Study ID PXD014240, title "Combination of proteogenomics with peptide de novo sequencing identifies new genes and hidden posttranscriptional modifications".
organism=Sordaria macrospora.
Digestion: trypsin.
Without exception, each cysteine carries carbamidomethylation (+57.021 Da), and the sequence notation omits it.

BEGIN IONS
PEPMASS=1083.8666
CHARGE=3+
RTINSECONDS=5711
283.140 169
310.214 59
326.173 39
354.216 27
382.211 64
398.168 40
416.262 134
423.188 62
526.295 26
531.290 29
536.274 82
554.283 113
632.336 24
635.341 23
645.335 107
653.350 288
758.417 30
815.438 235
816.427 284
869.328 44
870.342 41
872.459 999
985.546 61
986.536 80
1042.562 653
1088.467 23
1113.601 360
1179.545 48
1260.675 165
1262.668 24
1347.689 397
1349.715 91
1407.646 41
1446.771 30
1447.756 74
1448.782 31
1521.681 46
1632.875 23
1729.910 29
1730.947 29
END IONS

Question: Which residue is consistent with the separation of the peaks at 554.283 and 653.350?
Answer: Delta = 99.067; match: valine (V) (residue mass 99.068).

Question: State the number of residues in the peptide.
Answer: Number of residues: 30.

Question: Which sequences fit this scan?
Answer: EVDPLVYNM(ox)SLEDPGQVSFAGIGGLNDQIR
How sure: high, 99%

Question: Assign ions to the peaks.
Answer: {"y3": 416.262, "y4": 531.290, "y5": 645.335, "y6": 758.417, "y7": 815.438, "y8": 872.459, "y9": 985.546, "y10": 1042.562, "y11": 1113.601, "y12": 1260.675, "y14": 1446.771, "b5": 554.283, "b6": 653.350, "b13": 1521.681, "b4-H2O": 423.188, "b5-H2O": 536.274, "b6-H2O": 635.341, "internal-PGQ": 283.140, "internal-PLV": 310.214, "internal-DPL": 326.173, "internal-PGQV": 382.211, "internal-DPGQ": 398.168}

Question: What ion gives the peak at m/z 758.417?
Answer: The peak at m/z 758.417 is the ion y6, which here means the last 6 residues (LNDQIR), charge 1+.

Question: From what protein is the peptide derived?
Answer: AAA+ ATPase domain-containing protein (SMACR_00315, A0A8S9A1C7), residues 115 to 144.

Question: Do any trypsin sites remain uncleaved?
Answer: Missed sites: 0.